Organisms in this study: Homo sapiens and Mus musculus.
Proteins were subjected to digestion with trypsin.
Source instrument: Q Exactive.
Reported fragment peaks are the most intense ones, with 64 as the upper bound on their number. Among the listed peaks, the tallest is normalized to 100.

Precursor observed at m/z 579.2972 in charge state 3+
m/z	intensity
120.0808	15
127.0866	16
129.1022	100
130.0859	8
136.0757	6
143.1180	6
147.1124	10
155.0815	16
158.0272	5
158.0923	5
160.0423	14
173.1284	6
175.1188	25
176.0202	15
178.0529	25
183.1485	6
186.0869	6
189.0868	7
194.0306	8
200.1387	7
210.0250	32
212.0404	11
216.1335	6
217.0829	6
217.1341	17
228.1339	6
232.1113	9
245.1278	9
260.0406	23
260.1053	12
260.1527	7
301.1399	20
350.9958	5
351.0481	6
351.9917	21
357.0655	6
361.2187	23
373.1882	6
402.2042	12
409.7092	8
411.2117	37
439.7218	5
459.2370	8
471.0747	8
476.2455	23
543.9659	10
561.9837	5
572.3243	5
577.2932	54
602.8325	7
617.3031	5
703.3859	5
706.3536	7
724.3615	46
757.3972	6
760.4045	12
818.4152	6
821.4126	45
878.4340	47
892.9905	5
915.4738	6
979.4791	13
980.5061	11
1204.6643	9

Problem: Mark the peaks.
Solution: F immonium 120.0808, int(GP-28) 127.0866, int(GP) 155.0815, y1-17 158.0923, y1 175.1188, int(NA) 186.0869, int(TD-28) 189.0868, b2 200.1387, int(TD) 217.0829, int(PF-28) 217.1341, int(IN) 228.1339, int(C(+57.02)V-28) 232.1113, int(PF) 245.1278, int(C(+57.02)V) 260.1053, y3 361.2187, int(C(+57.02)VI) 373.1882, y7-18^2+ 402.2042, y7^2+ 411.2117, y8^2+ 439.7218, b4 459.2370, y4 476.2455, b5 572.3243, y5 577.2932, y6-18 706.3536, y6 724.3615, b7 757.3972, y7 821.4126, y8 878.4340, b9 915.4738, y9 979.4791

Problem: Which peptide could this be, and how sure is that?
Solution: AKC(+57.02)VINATGPFTDSVR
Confidence: firm, 98%